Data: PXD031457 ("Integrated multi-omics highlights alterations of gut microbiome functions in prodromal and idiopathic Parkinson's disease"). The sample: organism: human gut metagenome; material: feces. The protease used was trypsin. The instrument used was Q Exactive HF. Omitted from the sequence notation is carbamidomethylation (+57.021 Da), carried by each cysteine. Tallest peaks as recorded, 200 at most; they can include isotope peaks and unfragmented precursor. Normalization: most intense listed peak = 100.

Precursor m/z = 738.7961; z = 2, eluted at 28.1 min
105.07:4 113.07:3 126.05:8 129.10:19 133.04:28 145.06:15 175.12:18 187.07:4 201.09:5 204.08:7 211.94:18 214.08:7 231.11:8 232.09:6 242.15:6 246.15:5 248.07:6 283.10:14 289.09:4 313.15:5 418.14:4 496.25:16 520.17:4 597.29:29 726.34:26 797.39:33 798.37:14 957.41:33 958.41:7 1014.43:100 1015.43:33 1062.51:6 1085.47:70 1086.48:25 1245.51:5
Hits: {"SGSCAGCAETSYAR": 0.99}
Formula: C56H89N19O24S2; Explained intensity: 80%; Measured neutral mass: 1475.578 Da; Cleavage: one end was not made by the enzyme
What each peak is: 1014.43 [y9], 1085.47 [y10], 797.39 [y7], 957.41 [y8], 1015.43 [y9 13C], 597.29 [y5], 133.04 [imm. C(cam)], 726.34 [y6], 1086.48 [y10 13C], 175.12 [y1], 496.25 [y4], 145.06 [b2], 958.41 [y8 13C], 214.08 [b3-H2O], 248.07 [int SC], 232.09 [b3], 1245.51 [y11], 246.15 [y2], 201.09 [int AE], 520.17 [b6], 418.14 [int GCAE]